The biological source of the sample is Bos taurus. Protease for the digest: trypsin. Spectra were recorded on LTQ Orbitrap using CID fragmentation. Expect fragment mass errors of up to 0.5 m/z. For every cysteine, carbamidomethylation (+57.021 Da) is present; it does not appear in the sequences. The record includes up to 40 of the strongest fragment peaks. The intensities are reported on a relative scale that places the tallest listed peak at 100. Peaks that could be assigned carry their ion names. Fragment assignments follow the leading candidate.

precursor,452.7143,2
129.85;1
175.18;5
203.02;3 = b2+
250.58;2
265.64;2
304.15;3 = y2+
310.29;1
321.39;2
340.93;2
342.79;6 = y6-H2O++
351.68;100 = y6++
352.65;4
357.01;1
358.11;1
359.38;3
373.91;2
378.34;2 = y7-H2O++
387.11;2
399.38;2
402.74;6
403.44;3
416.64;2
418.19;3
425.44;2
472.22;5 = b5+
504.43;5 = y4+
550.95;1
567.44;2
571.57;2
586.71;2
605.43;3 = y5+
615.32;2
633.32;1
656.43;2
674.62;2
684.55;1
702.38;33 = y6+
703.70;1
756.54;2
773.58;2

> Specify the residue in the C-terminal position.
Arginine, R.

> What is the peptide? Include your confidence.
1. MAPTAEER, confident